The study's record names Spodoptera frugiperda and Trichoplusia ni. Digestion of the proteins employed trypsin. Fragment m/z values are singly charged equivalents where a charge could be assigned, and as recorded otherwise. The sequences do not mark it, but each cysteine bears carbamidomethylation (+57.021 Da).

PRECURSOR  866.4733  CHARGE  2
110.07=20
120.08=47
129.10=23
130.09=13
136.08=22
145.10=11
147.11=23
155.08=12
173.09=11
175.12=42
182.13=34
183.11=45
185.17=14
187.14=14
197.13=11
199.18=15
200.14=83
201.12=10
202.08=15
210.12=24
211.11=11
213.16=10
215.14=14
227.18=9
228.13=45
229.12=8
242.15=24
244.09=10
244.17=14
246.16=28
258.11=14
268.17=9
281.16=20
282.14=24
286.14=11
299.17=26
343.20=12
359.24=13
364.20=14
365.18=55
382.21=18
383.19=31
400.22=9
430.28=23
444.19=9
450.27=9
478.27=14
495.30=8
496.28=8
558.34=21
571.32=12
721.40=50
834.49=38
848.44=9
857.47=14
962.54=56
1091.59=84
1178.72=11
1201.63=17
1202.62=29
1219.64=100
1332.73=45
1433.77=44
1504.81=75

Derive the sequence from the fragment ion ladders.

A neutral mass of 1730.932 Da follows from the precursor at m/z 866.4733 with charge 2+.

From a start of water plus a proton (19.018), the y ions read from the C-terminal end:
y1 175.12: +156.10 = R
y2 246.16: +71.04 = A
y3 359.24: +113.08 = L/I
y4 430.28: +71.04 = A
y5 558.34: +128.06 = Q
y6 721.40: +163.06 = Y
y7 834.49: +113.09 = L/I
y8 962.54: +128.05 = Q
y9 1091.59: +129.05 = E
y10 1219.64: +128.05 = Q
y11 1332.73: +113.09 = L/I
y12 1433.77: +101.04 = T
y13 1504.81: +71.04 = A
Last y ion to whole peptide (MH+): 227.13 = a mass that would fit A + R, or L/I + N, or Q + V

b ions read from the N-terminal end; the starting point is a proton (1.007):
b2 228.13: +227.12 = a mass that would fit A + R, or L/I + N, or Q + V
b3 299.17: +71.04 = A
b4 400.22: +101.05 = T

So far the sequence reads [227.12 Da]ATLQEQLYQALAR, with masses in place of the unread parts. L = Leu or Ile.

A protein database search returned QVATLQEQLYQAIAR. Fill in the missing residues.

- QV: calculated 227.127, observed 227.12
The peptide's calculated mass is 1730.932 Da.

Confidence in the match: very high, 99%
Labelled peaks: 136.08 -> imm(Y) | 145.10 -> AT-CO internal | 155.08 -> AT-H2O internal | 173.09 -> AT internal | 175.12 -> y1 | 187.14 -> TL-CO internal | 197.13 -> TL-H2O internal | 200.14 -> a2 | 210.12 -> b2-H2O | 211.11 -> b2-NH3 | 215.14 -> TL internal | 228.13 -> b2 | 242.15 -> LQ internal | 246.16 -> y2 | 281.16 -> b3-H2O | 282.14 -> b3-NH3 | 299.17 -> b3 | 343.20 -> TLQ internal | 359.24 -> y3 | 382.21 -> b4-H2O | 383.19 -> b4-NH3 | 400.22 -> b4 | 430.28 -> y4 | 558.34 -> y5 | 721.40 -> y6 | 834.49 -> y7 | 857.47 -> p-H2O(2+) | 962.54 -> y8 | 1091.59 -> y9 | 1201.63 -> y10-H2O | 1202.62 -> y10-NH3 | 1219.64 -> y10 | 1332.73 -> y11 | 1433.77 -> y12 | 1504.81 -> y13